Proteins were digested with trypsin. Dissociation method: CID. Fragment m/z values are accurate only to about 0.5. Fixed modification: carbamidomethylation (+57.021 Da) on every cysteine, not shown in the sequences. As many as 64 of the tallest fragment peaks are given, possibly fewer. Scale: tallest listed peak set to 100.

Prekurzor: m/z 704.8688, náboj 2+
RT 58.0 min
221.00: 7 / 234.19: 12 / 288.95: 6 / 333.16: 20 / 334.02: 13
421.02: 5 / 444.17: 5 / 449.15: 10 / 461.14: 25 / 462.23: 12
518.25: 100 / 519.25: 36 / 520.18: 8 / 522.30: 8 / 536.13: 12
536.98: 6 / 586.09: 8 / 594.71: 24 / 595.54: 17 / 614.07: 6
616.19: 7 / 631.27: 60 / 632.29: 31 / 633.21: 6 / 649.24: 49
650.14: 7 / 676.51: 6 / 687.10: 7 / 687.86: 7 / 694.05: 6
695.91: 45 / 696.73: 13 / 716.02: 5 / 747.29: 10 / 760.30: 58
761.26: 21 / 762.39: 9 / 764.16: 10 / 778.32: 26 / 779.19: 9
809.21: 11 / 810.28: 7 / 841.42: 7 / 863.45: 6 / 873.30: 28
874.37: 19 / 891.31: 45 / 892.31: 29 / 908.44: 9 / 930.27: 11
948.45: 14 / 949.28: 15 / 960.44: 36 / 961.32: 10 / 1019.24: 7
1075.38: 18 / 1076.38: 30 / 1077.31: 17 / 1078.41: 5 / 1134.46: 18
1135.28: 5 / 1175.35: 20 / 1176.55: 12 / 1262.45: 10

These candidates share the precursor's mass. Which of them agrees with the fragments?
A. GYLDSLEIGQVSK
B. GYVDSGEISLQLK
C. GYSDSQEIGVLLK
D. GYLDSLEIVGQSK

(A)
Matched b and y ions: 22 for A, 7 for B, 4 for C and 18 for D.

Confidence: near certain, 99%
Assignments: [(234.19, "y2 +SK"), (333.16, "y3 +V"), (461.14, "y4 +Q"), (518.25, "y5 +G"), (631.27, "y6 +I"), (760.30, "y7 +E"), (960.44, "y9 +SL"), (1075.38, "y10 +D"), (594.71, "y11^2+ +L"), (676.51, "y12^2+ +Y"), (221.00, "b2 +GY"), (449.15, "b4 +LD"), (536.13, "b5 +S"), (649.24, "b6 +L"), (778.32, "b7 +E"), (891.31, "b8 +I"), (948.45, "b9 +G"), (1076.38, "b10 +Q"), (1175.35, "b11 +V"), (1262.45, "b12 +S"), (444.17, "y4-NH3"), (930.27, "b9-H2O"), (421.02, "a4"), (873.30, "y8 or b8-H2O"), (695.91, "precursor-H2O^2+"), (519.25, "y5 13C"), (536.98, "b5 13C"), (632.29, "y6 13C"), (650.14, "b6 13C"), (761.26, "y7 13C"), (779.19, "b7 13C"), (892.31, "b8 13C"), (961.32, "y9 13C"), (1077.31, "b10 13C"), (1176.55, "b11 13C")]